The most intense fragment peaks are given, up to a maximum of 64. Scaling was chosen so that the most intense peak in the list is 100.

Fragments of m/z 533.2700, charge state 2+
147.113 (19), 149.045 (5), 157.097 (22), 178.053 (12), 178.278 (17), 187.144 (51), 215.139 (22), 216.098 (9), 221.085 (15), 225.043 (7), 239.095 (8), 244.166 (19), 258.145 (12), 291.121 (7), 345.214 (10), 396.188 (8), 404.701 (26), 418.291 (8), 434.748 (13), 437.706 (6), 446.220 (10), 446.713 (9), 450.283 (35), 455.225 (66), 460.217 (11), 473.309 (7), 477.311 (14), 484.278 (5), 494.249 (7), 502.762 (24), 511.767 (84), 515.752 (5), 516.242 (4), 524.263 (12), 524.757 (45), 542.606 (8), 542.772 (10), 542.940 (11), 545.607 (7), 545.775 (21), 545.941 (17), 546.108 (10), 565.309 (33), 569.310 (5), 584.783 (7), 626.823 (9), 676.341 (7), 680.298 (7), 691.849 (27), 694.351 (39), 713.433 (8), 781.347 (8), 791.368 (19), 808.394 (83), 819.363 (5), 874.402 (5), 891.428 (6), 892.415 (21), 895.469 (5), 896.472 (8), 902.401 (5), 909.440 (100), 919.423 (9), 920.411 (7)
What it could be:
1. [Carbamyl]-LTNEDFRK (85%)
Modified residues: carbamylation on the N-terminus
Calculated monoisotopic mass: 1064.5251 Da
Mass error: +0.4 ppm
Matched intensity: 53%
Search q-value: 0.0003
Fragment matches:
- 147.113: y1
- 157.097: b1
- 216.098: int TN
- 258.145: b2
- 396.188: y6-NH3 2+
- 404.701: y6 2+
- 446.220: y7-H2O 2+
- 446.713: y7-NH3 2+
- 450.283: y3
- 455.225: y7 2+
- 460.217: b7 2+
- 524.263: parent-H2O 2+
- 524.757: parent-NH3 2+
- 565.309: y4
- 676.341: y5-H2O
- 694.351: y5
- 791.368: y6-NH3
- 808.394: y6
- 891.428: y7-H2O
- 892.415: y7-NH3
- 902.401: b7-NH3
- 909.440: y7
- 919.423: b7

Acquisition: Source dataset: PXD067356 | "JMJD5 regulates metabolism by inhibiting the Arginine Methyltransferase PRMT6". Species in the dataset: Homo sapiens and Mus musculus. Recorded for this sample: genotype: JMJD5 wild type. enzyme=trypsin. The peptide ions were fragmented by HCD; the mass spectrometer was Orbitrap Fusion Lumos.